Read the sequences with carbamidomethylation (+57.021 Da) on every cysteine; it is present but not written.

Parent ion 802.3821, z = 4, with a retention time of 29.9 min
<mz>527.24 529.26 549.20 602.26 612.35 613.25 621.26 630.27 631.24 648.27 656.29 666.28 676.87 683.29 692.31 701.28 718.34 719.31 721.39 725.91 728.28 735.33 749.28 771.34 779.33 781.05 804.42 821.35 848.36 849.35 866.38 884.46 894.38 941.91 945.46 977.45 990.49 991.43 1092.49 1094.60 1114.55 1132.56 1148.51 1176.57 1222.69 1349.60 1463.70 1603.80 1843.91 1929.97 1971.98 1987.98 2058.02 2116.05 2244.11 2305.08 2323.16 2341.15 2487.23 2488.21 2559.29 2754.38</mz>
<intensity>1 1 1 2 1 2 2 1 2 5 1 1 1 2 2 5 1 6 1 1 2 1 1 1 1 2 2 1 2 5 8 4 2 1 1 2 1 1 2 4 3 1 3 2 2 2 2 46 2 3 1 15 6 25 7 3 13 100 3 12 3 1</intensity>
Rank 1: SSEMNVAFPQGAGSDDYVEKPIPEQFVHK (very likely)
Elemental formula: C142H212N36O47S | Monoisotopic mass: 3205.5026 Da | Error: -1.0 ppm | Share of listed intensity explained: 66% | Bonds covered: 13 of 28 | Residues the ladder does not order: S1-N5, G13-S14, D15-Y17, V18-E19, P21-I22, P23-K29
Labelled peaks: 549.20 is b5 | 631.24 is b6-NH3 | 648.27 is b6 | 719.31 is b7 | 725.91 is y12 2+ | 781.05 is y21 3+ | 848.36 is b8-H2O | 849.35 is b8-NH3 | 866.38 is b8 | 884.46 is y7 | 1094.60 is y9 | 1148.51 is b11 | 1222.69 is y10 | 1843.91 is y15 | 1987.98 is y17 | 2116.05 is y19 | 2244.11 is y20 | 2305.08 is b22-H2O | 2323.16 is y21-H2O | 2341.15 is y21 | 2488.21 is y22 | 2754.38 is y25-H2O

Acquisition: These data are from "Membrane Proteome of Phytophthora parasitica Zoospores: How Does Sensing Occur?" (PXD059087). The sample comes from Phytophthora nicotianae. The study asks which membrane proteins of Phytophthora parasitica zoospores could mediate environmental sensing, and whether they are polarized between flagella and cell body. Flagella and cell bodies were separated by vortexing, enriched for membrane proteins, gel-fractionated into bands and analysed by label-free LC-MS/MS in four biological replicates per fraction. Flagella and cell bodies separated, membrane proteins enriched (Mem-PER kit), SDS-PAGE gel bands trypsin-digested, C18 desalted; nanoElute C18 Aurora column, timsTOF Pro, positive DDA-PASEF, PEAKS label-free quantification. Experimental condition: material: zoospore flagella membrane fraction; time: zoospore stage; medium: V8 liquid medium, then 2% water agar for 7 days, zoospores released in water; extract: membrane-enriched (Mem-PER), SDS-PAGE gel band in-gel tryptic digest. The protease used was trypsin. Instrument for these spectra: timsTOF Pro.